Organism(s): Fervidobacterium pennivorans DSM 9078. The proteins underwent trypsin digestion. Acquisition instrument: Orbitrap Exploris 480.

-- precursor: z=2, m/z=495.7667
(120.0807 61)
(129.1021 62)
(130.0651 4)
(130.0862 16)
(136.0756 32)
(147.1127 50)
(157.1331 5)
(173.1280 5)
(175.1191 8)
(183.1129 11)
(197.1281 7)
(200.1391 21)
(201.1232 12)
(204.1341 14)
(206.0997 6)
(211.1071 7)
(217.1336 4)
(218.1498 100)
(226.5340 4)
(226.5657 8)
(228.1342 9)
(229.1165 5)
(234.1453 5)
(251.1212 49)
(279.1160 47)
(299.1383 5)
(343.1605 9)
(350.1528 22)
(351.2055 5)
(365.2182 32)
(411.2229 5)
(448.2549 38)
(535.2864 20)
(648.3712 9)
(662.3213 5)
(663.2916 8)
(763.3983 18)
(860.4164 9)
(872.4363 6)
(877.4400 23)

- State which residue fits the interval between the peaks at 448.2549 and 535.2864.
  The residue mass of serine (S) is 87.0320, which matches the gap of 87.0315.

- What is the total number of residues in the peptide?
  Length: 9 residues.

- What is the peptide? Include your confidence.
  INDLSPFGK
Reliability: 99%

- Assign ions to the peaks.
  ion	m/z
immonium F	120.08
y1-H2O	129.10
y1-NH3	130.09
y1	147.11
LS-CO internal	173.13
LS-H2O internal	183.11
a2	200.14
LS internal	201.12
y2	204.13
b2-NH3	211.11
b2	228.13
DL internal	229.12
b3	343.16
y3	351.21
y4	448.25
y5	535.29
y6	648.37
y7	763.40
y8-NH3	860.42
y8	877.44

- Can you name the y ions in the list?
  y1, y2, y3, y4, y5, y6, y7 and y8.

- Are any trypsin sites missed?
  No, none.

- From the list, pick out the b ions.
  b2 and b3.

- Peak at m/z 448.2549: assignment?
  m/z 448.2549 is assigned as y4, that is, the last 4 residues (PFGK), charge 1+.